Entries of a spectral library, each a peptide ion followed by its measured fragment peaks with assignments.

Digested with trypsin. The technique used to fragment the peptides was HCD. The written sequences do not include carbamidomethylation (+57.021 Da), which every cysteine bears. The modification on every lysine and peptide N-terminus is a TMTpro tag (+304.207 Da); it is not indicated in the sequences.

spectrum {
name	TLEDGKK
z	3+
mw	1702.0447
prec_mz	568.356
| mz | Relative intensity | assignment |
| :--- | :--- | :--- |
| 110.072 | 11 |  |
| 173.150 | 8 |  |
| 179.170 | 9 |  |
| 230.170 | 84 |  |
| 232.177 | 13 |  |
| 233.181 | 30 |  |
| 305.215 | 48 | cleaved tag |
| 378.268 | 7 | a1 |
| 388.288 | 20 |  |
| 406.263 | 39 | b1 |
| 451.320 | 49 | y1 |
| 455.274 | 7 |  |
| 470.826 | 53 | y3++ |
| 519.347 | 18 | b2 |
| 528.340 | 10 | y4++ |
| 551.247 | 7 |  |
| 592.861 | 10 | y5++ |
| 626.876 | 7 | b6++ |
| 635.880 | 9 |  |
| 648.389 | 23 | b3 |
| 649.402 | 17 | y6++ |
| 699.927 | 18 |  |
| 711.482 | 7 |  |
| 735.943 | 8 |  |
| 737.449 | 19 |  |
| 762.954 | 11 |  |
| 763.414 | 73 | b4 |
| 764.961 | 9 |  |
| 771.463 | 39 |  |
| 771.962 | 86 |  |
| 773.468 | 80 |  |
| 773.969 | 100 |  |
| 779.509 | 10 |  |
| 780.508 | 26 |  |
| 783.519 | 27 |  |
| 784.522 | 34 |  |
| 785.526 | 34 |  |
| 820.439 | 7 | b5 |
| 837.463 | 8 |  |
| 899.549 | 8 |  |
| 900.553 | 8 |  |
| 940.642 | 9 | y3 |
| 1096.616 | 8 |  |
| 1097.622 | 10 |  |
| 1142.688 | 7 |  |
| 1238.712 | 9 |  |
| 1242.723 | 8 |  |
| 1310.744 | 8 |  |
| 1316.764 | 8 |  |
| 1317.767 | 14 |  |
| 1362.775 | 7 |  |
| 1364.760 | 17 |  |
| 1370.781 | 11 |  |
| 1372.790 | 13 |  |
| 1374.801 | 14 |  |
| 1380.781 | 31 |  |
| 1382.780 | 64 |  |
| 1386.802 | 16 |  |
| 1388.803 | 56 |  |
| 1390.810 | 67 |  |
| 1392.817 | 73 |  |
| 1394.815 | 29 |  |
| 1416.794 | 7 |  |
| 1418.805 | 7 |  |
}
Confidence: confident, 99%

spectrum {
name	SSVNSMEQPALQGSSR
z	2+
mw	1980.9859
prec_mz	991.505
| mz | Relative intensity | assignment |
| :--- | :--- | :--- |
| 175.119 | 39 | y1 |
| 230.171 | 94 |  |
| 232.177 | 21 |  |
| 233.180 | 30 |  |
| 246.156 | 16 |  |
| 305.215 | 58 | cleaved tag |
| 323.225 | 23 |  |
| 376.253 | 20 |  |
| 388.288 | 20 |  |
| 392.247 | 40 | b1 |
| 406.206 | 19 | y4 |
| 419.258 | 45 |  |
| 433.273 | 16 |  |
| 451.320 | 77 |  |
| 479.280 | 36 | b2 |
| 504.347 | 18 |  |
| 532.342 | 37 |  |
| 534.265 | 18 | y5 |
| 564.405 | 24 |  |
| 578.347 | 23 | b3 |
| 645.429 | 33 |  |
| 692.391 | 22 | b4 |
| 719.890 | 91 |  |
| 776.485 | 46 |  |
| 779.421 | 24 | b5 |
| 782.487 | 21 |  |
| 798.415 | 16 | y8-NH3 |
| 815.437 | 60 | y8 |
| 860.554 | 31 |  |
| 910.462 | 16 | b6 |
| 941.631 | 18 |  |
| 943.483 | 27 |  |
| 944.497 | 31 |  |
| 963.562 | 15 |  |
| 982.992 | 24 | parent-NH3++ |
| 983.489 | 34 | parent-NH3++ M+1 |
| 1039.506 | 23 | b7 |
| 1041.575 | 14 |  |
| 1122.675 | 21 |  |
| 1167.563 | 27 | b8 |
| 1168.567 | 30 | b8 M+1 |
| 1200.710 | 19 |  |
| 1279.634 | 17 |  |
| 1281.644 | 14 |  |
| 1282.647 | 21 |  |
| 1290.608 | 15 | y12 |
| 1291.619 | 20 | y12 M+1 |
| 1337.773 | 17 |  |
| 1338.773 | 18 |  |
| 1405.658 | 24 |  |
| 1438.772 | 42 |  |
| 1439.776 | 49 |  |
| 1591.757 | 26 |  |
| 1678.786 | 15 |  |
| 1753.831 | 17 |  |
| 1804.829 | 15 |  |
| 1808.837 | 22 |  |
| 1821.843 | 52 |  |
| 1822.055 | 20 |  |
| 1822.845 | 99 |  |
| 1823.066 | 25 |  |
| 1825.103 | 28 |  |
| 1825.856 | 100 |  |
| 1826.069 | 57 |  |
}
Confidence: confident, 99%

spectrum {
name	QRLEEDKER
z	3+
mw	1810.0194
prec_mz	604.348
| mz | Relative intensity | assignment |
| :--- | :--- | :--- |
| 110.072 | 6 |  |
| 112.087 | 10 | immonium R-NH3 |
| 157.109 | 5 | y1-H2O |
| 158.093 | 5 | y1-NH3 |
| 175.119 | 59 | y1 |
| 190.054 | 8 |  |
| 230.151 | 6 |  |
| 230.170 | 12 |  |
| 233.181 | 5 |  |
| 294.148 | 7 |  |
| 305.215 | 7 | cleaved tag |
| 323.225 | 10 |  |
| 368.736 | 19 | y3++ |
| 426.249 | 6 | y4++ |
| 433.275 | 6 | b1 |
| 490.771 | 6 | y5++ |
| 510.279 | 7 |  |
| 538.289 | 15 | b6++ |
| 540.282 | 12 |  |
| 552.314 | 11 |  |
| 553.285 | 5 |  |
| 576.328 | 5 |  |
| 579.339 | 7 |  |
| 581.346 | 5 |  |
| 584.337 | 13 |  |
| 590.340 | 8 |  |
| 598.344 | 15 | parent-H2O+++ |
| 598.673 | 42 | parent-NH3+++ |
| 736.464 | 20 | y3 |
| 747.901 | 6 |  |
| 749.409 | 5 |  |
| 749.906 | 6 |  |
| 782.924 | 5 |  |
| 791.436 | 6 |  |
| 795.933 | 10 |  |
| 797.439 | 10 |  |
| 797.940 | 12 |  |
| 804.963 | 6 |  |
| 806.443 | 4 |  |
| 808.926 | 5 |  |
| 809.933 | 6 |  |
| 810.434 | 9 |  |
| 816.938 | 22 |  |
| 817.437 | 32 |  |
| 818.945 | 44 |  |
| 825.451 | 32 |  |
| 825.949 | 79 |  |
| 827.455 | 89 |  |
| 827.957 | 100 |  |
| 831.502 | 7 | b4 |
| 839.947 | 7 |  |
| 841.453 | 11 |  |
| 841.954 | 13 |  |
| 851.492 | 5 | y4 |
| 915.436 | 5 |  |
| 919.448 | 5 |  |
| 960.544 | 7 | b5 |
| 1058.548 | 5 | b6-NH3 |
| 1075.572 | 33 | b6 |
| 1222.663 | 5 | y7 |
| 1473.728 | 5 |  |
| 1479.764 | 9 |  |
| 1481.768 | 6 |  |
| 1483.769 | 4 |  |
}
Confidence: confident, 99%

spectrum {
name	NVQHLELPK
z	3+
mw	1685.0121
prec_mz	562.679
| mz | Relative intensity | assignment |
| :--- | :--- | :--- |
| 101.071 | 4 | immonium Q |
| 110.072 | 100 | immonium H |
| 175.119 | 3 |  |
| 215.139 | 2 | int LE-CO |
| 221.104 | 2 |  |
| 223.156 | 4 | int HL-CO |
| 230.170 | 6 |  |
| 232.177 | 2 |  |
| 233.181 | 4 |  |
| 243.134 | 5 | int LE |
| 251.150 | 6 | int HL |
| 255.145 | 4 |  |
| 259.667 | 3 |  |
| 266.150 | 2 |  |
| 268.180 | 3 |  |
| 272.172 | 2 |  |
| 274.690 | 5 | y2++ |
| 305.215 | 8 | cleaved tag |
| 323.696 | 2 |  |
| 362.182 | 5 | int HLE-H2O |
| 369.715 | 4 |  |
| 370.231 | 4 |  |
| 378.228 | 12 |  |
| 380.193 | 3 | int HLE |
| 383.220 | 2 | b4-H2O++ |
| 383.712 | 4 | b4-NH3++ |
| 388.235 | 3 |  |
| 388.288 | 5 |  |
| 391.724 | 2 |  |
| 392.225 | 48 | b4++ |
| 392.247 | 2 |  |
| 418.299 | 3 |  |
| 419.258 | 24 | b1 |
| 434.770 | 5 |  |
| 448.768 | 13 | b5++ |
| 451.320 | 18 | y1 |
| 475.321 | 4 |  |
| 477.282 | 2 |  |
| 490.331 | 6 | a2 |
| 499.292 | 2 |  |
| 513.289 | 18 | b6++ |
| 518.326 | 24 | b2 |
| 520.288 | 7 |  |
| 535.353 | 7 |  |
| 537.315 | 7 |  |
| 547.371 | 3 |  |
| 548.373 | 76 | y2 |
| 560.409 | 2 |  |
| 588.404 | 9 |  |
| 618.390 | 7 | a3 |
| 645.382 | 4 |  |
| 646.385 | 87 | b3 |
| 661.457 | 8 | y3 |
| 707.421 | 4 |  |
| 755.448 | 3 | a4 |
| 772.490 | 3 | y4-H2O |
| 783.444 | 8 | b4 |
| 790.500 | 7 | y4 |
| 903.584 | 3 | y5 |
| 963.573 | 4 |  |
| 964.572 | 9 |  |
| 967.585 | 7 |  |
| 968.589 | 10 |  |
| 1025.570 | 3 | b6 |
}
Confidence: confident, 99%